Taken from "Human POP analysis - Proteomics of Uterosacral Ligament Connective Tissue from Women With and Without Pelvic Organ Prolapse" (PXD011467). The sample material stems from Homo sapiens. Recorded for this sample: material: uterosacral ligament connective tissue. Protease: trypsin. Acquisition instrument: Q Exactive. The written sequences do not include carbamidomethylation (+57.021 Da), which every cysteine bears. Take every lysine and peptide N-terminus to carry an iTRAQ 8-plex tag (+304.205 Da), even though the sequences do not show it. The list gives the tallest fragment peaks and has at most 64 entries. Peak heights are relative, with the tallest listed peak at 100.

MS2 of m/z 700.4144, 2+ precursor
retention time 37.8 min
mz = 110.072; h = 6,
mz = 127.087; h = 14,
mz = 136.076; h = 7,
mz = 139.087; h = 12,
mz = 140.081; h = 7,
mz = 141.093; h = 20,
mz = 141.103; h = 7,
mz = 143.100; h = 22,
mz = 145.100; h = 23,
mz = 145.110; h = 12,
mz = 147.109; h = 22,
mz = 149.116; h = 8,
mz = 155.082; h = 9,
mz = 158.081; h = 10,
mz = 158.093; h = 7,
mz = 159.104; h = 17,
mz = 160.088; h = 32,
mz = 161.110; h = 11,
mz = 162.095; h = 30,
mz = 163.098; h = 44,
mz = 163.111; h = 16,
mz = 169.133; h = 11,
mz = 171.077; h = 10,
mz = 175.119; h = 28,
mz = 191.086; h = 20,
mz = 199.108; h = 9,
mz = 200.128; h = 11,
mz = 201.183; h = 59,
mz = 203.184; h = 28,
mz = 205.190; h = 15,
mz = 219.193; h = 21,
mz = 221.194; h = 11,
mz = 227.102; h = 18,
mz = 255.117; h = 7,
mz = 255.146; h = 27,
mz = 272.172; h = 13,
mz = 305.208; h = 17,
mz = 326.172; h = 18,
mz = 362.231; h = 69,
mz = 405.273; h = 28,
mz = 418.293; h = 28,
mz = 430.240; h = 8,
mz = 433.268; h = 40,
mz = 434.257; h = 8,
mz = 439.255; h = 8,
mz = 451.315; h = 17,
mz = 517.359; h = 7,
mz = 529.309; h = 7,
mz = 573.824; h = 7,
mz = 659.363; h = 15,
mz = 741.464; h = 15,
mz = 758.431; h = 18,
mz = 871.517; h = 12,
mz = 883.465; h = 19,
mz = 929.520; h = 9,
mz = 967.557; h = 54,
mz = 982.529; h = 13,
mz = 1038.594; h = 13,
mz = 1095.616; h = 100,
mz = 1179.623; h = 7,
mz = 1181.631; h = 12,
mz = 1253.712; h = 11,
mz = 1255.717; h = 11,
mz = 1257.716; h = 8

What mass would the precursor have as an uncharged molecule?
That works out to 1398.814 Da: (m/z − 1.00728) × 2.

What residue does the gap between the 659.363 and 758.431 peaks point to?
The distance between the peaks is 99.068, which fits the residue mass of valine (V), 99.068.

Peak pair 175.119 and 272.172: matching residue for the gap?
The residue matching the gap of 97.053 is proline (P), residue mass 97.053.

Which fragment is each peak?
175.12 is y1, 272.17 is y2, 430.24 is y4, 529.31 is y5, 741.46 is y7, 967.56 is y9, 1038.59 is y10, 362.23 is b1, 433.27 is b2, 659.36 is b4, 758.43 is b5, 871.52 is b6, 158.09 is y1-NH3, 255.15 is y2-NH3, 405.27 is a2, 326.17 is int. PEV, 439.26 is int. PEVL

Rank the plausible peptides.
GAPEVLVSAPR, 0.99

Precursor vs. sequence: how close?
Theoretical m/z = 700.4142, thus error = +0.3 ppm.

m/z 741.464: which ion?
The signal at m/z 741.464 corresponds to y7, namely the last 7 residues (VLVSAPR), charge 1+.